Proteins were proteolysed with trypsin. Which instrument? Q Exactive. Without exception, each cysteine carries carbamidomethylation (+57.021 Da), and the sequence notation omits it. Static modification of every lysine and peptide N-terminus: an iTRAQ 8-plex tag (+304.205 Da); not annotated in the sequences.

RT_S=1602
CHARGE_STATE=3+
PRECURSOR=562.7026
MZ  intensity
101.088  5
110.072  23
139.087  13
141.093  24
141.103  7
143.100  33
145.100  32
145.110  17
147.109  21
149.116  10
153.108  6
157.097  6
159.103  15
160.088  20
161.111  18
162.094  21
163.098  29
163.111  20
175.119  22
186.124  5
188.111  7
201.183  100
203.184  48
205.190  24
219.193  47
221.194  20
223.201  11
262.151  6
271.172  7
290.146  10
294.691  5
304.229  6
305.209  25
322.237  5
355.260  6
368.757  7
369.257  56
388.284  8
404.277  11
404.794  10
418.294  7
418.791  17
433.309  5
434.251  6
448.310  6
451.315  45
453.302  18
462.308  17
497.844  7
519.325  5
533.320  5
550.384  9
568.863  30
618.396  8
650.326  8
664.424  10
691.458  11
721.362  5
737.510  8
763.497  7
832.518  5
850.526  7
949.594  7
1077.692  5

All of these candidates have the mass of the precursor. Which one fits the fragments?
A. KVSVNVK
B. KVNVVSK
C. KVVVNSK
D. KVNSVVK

Which one? A, KVSVNVK. How many b and y ions does each candidate match? 12 for A, 7 for B, 7 for C and 10 for D.

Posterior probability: 0.99
Annotated peaks: y(1) = 451.315 | y(2) = 550.384 | y(3) = 664.424 | y(4) = 763.497 | y(5) = 850.526 | y(6) = 949.594 | b(1) = 737.510 | b(1) 2+ = 369.257 | b(2) 2+ = 418.791 | b(3) 2+ = 462.308 | b(5) 2+ = 568.863 | b(6) 2+ = 618.396 | y(5)-H2O = 832.518 | b(3)-H2O 2+ = 453.302 | cleaved tag = 305.209